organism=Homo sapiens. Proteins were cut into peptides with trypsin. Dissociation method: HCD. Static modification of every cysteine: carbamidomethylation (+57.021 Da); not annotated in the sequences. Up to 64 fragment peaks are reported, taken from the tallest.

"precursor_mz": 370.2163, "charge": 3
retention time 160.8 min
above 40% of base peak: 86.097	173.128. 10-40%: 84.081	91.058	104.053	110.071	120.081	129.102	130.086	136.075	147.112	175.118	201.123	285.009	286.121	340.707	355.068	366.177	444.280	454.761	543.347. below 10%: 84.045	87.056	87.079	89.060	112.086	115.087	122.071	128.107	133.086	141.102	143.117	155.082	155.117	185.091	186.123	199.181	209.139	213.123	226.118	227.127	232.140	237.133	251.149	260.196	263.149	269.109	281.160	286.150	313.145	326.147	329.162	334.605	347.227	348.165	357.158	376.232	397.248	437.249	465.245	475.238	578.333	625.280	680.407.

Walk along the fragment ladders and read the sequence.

With m/z 370.2163 and charge 3+, the precursor has a neutral mass of 1107.627 Da.

y ladder, starting at 19.018 for water plus a proton, read from the C-terminus:
y1 147.112: +128.094 = K
y2 260.196: +113.084 = L/I
y3 347.227: +87.031 = S
y4 444.280: +97.053 = P
y5 543.347: +99.067 = V
y6 680.407: +137.060 = H
Difference between MH+ and the last y ion: 428.23 = unidentified residues

Together the steps give [gap 428.23]HVPSLK, with each open stretch written as its mass. Any L could be I.

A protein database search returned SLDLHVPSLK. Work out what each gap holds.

428.23: SLDL, 428.227 by calculation
Peptide mass: 1107.629 Da (calculated).

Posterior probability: 99%
Matched peaks:
84.081 imm. K-NH3
86.097 imm. L/I
110.071 imm. H
129.102 y1-H2O+
130.086 y1-NH3+
147.112 y1+
173.128 a2+
185.091 internal PS
201.123 b2+
209.139 internal HV-CO
237.133 internal HV
251.149 internal LH
260.196 y2+
340.707 y6++
347.227 y3+
366.177 internal DLH
397.248 y7++
444.280 y4+
454.761 y8++
465.245 internal DLHV
543.347 y5+
680.407 y6+